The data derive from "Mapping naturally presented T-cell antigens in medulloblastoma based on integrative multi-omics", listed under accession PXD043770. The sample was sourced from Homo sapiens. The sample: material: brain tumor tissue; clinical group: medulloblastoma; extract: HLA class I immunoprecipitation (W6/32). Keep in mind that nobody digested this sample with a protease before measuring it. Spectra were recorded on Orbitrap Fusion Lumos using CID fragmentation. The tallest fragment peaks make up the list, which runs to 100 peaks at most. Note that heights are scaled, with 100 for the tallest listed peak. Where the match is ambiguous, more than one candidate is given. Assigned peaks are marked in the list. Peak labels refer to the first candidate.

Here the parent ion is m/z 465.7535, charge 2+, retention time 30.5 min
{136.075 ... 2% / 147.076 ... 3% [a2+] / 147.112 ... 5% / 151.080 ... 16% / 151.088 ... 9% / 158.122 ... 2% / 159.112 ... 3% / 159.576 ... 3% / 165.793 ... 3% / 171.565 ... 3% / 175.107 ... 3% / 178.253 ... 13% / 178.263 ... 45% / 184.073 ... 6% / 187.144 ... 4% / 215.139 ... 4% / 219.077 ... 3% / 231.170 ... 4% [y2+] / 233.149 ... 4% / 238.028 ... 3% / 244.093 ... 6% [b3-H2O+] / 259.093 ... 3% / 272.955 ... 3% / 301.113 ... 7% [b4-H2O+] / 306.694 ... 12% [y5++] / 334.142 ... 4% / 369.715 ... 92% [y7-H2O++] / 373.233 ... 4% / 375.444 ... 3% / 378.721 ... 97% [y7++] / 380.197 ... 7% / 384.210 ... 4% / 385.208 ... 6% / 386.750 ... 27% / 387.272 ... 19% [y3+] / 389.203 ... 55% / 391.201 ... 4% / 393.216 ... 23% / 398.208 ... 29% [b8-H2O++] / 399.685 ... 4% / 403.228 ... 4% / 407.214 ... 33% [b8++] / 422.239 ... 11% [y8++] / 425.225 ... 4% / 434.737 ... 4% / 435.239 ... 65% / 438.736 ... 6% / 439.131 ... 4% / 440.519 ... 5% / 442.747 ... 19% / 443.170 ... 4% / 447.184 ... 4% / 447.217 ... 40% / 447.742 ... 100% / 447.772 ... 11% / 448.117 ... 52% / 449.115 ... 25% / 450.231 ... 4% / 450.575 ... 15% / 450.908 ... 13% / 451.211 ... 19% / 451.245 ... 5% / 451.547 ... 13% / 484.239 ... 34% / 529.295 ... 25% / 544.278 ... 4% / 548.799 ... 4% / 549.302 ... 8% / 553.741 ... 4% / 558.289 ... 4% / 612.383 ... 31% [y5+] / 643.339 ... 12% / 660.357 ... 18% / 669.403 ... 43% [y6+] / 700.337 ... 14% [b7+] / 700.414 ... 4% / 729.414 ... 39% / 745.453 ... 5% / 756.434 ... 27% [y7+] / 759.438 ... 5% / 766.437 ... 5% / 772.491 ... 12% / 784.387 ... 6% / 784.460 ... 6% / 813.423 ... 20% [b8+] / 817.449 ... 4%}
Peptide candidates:
1. SSSGPQRLV (prob. 99%)
Modified residues: none; Formula: C38H67N13O14; Theoretical neutral mass: 929.4930 Da; Mass error: -0.6 ppm; Intensity explained: 33%; Bonds covered: 7 of 8; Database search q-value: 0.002; Measured neutral mass: 929.492 Da